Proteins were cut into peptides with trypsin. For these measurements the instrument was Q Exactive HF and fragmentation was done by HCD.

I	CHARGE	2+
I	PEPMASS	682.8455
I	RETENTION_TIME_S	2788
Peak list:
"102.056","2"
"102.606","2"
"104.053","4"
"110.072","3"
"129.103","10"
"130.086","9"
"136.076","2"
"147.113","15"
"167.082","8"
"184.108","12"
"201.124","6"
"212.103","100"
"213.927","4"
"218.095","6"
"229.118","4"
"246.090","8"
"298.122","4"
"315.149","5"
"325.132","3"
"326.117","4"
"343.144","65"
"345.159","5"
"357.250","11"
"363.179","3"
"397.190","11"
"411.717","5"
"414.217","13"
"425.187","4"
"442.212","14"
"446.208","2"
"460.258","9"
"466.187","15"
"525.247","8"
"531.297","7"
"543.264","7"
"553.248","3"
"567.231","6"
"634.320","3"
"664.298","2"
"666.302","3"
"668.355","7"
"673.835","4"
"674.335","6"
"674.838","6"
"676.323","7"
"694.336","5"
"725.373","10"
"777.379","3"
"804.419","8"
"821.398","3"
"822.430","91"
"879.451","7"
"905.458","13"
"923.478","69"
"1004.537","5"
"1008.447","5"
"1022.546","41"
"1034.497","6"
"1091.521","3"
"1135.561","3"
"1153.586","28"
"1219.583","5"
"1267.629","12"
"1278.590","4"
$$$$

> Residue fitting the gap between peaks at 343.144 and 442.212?
Observed 99.068, residue mass 99.068, matched to valine (V).

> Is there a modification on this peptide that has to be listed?
No, none.

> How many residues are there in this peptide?
It has 13 residues.

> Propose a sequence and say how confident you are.
PNMVTPGHACPIK, confident

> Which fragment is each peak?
{"104.053": "imm M", "110.072": "imm H", "129.103": "y1-H2O+", "130.086": "y1-NH3+", "147.113": "y1+", "184.108": "a2+", "201.124": "internal VT", "212.103": "b2+", "218.095": "internal NM-CO", "246.090": "internal NM", "315.149": "a3+", "325.132": "b3-H2O+", "326.117": "b3-NH3+", "343.144": "b3+", "345.159": "internal NMV", "357.250": "y3+", "363.179": "internal PGHA", "411.717": "y8++", "414.217": "a4+", "425.187": "b4-NH3+", "442.212": "b4+", "446.208": "internal NMVT", "460.258": "y4+", "466.187": "internal PGHAC", "525.247": "b5-H2O+", "531.297": "y5+", "543.264": "b5+", "553.248": "b11++", "634.320": "y12++", "668.355": "y6+", "673.835": "prec-H2O++", "674.335": "prec-NH3++", "674.838": "prec-NH3++ 13C", "725.373": "y7+", "822.430": "y8+", "905.458": "y9-H2O+", "923.478": "y9+", "1004.537": "y10-H2O+", "1008.447": "b10+", "1022.546": "y10+", "1153.586": "y11+", "1267.629": "y12+"}

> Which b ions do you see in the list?
b2, b3, b4, b5, b10 and b11.

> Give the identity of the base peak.
Peak m/z 212.103 -> b2+: the first 2 residues (PN), charge 1+.

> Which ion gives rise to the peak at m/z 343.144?
m/z 343.144 is identified as b3+, representing the first 3 residues (PNM), charge 1+.

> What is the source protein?
Fructose-bisphosphate aldolase C (Aldoc, P05063), residues 231 to 243.